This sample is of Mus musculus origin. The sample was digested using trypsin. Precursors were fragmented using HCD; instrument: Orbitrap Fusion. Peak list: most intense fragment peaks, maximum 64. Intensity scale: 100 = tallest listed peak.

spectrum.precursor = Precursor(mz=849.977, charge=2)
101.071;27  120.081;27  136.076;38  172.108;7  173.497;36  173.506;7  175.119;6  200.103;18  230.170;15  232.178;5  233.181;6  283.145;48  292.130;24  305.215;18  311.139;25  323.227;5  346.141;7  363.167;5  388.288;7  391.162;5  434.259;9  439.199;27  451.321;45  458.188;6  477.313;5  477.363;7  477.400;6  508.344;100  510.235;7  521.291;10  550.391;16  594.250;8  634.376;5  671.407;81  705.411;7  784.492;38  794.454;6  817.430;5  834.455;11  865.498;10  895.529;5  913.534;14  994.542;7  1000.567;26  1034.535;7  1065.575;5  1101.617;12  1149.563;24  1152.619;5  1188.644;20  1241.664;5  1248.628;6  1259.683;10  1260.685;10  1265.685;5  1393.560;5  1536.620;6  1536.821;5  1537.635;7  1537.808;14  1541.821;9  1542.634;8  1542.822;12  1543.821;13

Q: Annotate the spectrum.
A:
m/z 305.215: intact tag
m/z 434.259: b1
m/z 451.321: y1
m/z 521.291: b2
m/z 550.391: y2
m/z 634.376: b3
m/z 705.411: b4
m/z 794.454: y4
m/z 834.455: b5
m/z 865.498: y5
m/z 994.542: y6
m/z 1034.535: b7
m/z 1065.575: y7
m/z 1149.563: b8
m/z 1248.628: b9
m/z 1265.685: y9

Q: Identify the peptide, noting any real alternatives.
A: (+304.21)-ESLAEAEDVK(+304.21) (99%)

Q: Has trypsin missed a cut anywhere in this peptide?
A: No missed cleavages.

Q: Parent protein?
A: DNA ligase (Lig1, Q3U4X8), residues 176 to 185.

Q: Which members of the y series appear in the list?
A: y1, y2, y4, y5, y6, y7 and y9.

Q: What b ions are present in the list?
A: b1, b2, b3, b4, b5, b7, b8 and b9.